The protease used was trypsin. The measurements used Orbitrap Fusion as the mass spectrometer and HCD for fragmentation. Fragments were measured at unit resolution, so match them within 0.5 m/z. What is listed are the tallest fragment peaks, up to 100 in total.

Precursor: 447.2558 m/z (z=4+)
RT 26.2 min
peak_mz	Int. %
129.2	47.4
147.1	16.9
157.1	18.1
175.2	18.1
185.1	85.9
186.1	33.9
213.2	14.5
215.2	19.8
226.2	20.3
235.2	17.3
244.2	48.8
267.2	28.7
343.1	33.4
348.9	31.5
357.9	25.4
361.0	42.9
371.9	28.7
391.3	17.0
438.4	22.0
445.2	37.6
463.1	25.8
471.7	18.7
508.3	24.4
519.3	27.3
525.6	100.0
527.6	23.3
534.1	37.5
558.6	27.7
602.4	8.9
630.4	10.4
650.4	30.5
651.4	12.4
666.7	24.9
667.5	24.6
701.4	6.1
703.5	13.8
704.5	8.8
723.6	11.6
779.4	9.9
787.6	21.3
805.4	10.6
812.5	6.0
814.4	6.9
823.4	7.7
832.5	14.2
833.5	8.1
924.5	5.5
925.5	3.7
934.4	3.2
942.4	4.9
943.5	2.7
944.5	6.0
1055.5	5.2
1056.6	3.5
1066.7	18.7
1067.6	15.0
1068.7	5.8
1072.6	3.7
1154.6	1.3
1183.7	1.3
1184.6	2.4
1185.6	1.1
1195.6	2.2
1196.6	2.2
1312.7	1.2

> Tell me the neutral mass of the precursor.
1784.994 Da, i.e. (m/z − 1.00728) × 4.

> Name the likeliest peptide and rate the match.
LVGAIHEPHEAIKFPK, firm, 99%

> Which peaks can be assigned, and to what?
y1-H2O 129.2, y1 147.1, a2 185.1, b2 213.2, y2-H2O 226.2, y2 244.2, b7^2 361.0, y3 391.3, y11^3 445.2, y4 519.3, y14^3 525.6, y9^2 534.1, y15^3 558.6, y11^2 666.7, y6 703.5, y12^2 723.6, y14^2 787.6, y7-H2O 814.4, y7 832.5, y7 13C 833.5, y9 1066.7, y9 13C 1067.6, b11 1154.6, y10 1195.6

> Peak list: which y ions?
y1, y2, y3, y4, y6, y7, y9, y10, y11, y12, y14 and y15.

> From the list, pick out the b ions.
b2, b7 and b11.